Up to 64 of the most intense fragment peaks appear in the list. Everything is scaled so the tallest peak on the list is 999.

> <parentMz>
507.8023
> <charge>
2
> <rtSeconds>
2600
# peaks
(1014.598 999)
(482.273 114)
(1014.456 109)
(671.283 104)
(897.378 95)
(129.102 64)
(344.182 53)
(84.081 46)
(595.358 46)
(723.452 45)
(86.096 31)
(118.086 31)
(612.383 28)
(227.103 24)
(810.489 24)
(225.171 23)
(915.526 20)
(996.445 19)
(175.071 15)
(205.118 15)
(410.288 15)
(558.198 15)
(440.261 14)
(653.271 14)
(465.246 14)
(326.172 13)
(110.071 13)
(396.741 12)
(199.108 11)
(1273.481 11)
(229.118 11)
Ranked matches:
#1 RLPDLKSSV 99%
Molecular formula: C44H79N13O14
Calculated mass: 1013.5869 Da
Cleavages seen: 5 of 8
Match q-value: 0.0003
Protein: SKI/DACH domain-containing protein 1 (SKIDA1, Q1XH10)
Residues: 504-512
Species: Homo sapiens
Measured neutral mass: 1013.590 Da
Order taken from the database: R1-D4
Fragment annotation:
84.081 K-NH3 immonium
86.096 L/I immonium
118.086 y1
205.118 y2
396.741 b7-H2O++
440.261 b8-H2O++
465.246 b4-NH3
482.273 b4
595.358 b5
723.452 b6
810.489 b7
1014.598 p

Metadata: Source organism: Homo sapiens. Conditions of this sample: run type: fraction series; strain: SK-N-MC expressing HLA-A*02:01; material: cells; health: Ewing sarcoma; treatment: untreated; extract: HLA class I peptides (bb7.2 immunoprecipitation); fraction: 7. Was there a digestion step? No, the peptides were measured without protease treatment. Data were collected on Orbitrap Fusion.